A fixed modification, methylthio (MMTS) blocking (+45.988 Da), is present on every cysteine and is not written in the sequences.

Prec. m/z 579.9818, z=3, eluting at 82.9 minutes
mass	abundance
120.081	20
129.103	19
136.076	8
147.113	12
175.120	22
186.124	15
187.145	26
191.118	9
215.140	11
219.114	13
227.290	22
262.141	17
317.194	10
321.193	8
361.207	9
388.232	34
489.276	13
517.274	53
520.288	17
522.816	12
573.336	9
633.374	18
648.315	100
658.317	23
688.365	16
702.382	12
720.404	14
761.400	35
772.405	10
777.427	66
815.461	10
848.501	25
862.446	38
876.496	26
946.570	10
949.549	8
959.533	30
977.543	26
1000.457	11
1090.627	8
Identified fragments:
175.120 → y(1)+ +R
317.194 → y(3)+ +AA
388.232 → y(4)+ +A
517.274 → y(5)+ +E
648.315 → y(6)+ +M
761.400 → y(7)+ +I
862.446 → y(8)+ +T
520.288 → b(4)+
633.374 → b(5)+ +L
720.404 → b(6)+ +S
777.427 → b(7)+ +G
876.496 → b(8)+ +V
977.543 → b(9)+ +T
489.276 → b(9)++
1090.627 → b(10)+ +I
959.533 → b(9)-H2O+
848.501 → a(8)+
949.549 → a(9)+
187.145 → TI-CO internal
215.140 → TI internal
136.076 → imm. Y
Match: RLSYLSGVTIMEAAAR
Conf.: 99%
Modifications: none | Monoisotopic mass: 1736.9243 Da | Precursor error: -0.4 ppm | Matched intensity: 70% | Bonds covered: 11 of 15 | Neutral mass: 1736.924 Da

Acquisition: Biological source: Arabidopsis thaliana. Recorded for this sample: strain: Col-0; material: seedlings, 7-day-old; extract: streptavidin pull-down of biotinylated proteins, on-bead trypsin digest. Peptides were generated by digestion with trypsin. Tandem mass spectra were obtained on Orbitrap Exploris 480 by means of HCD fragmentation.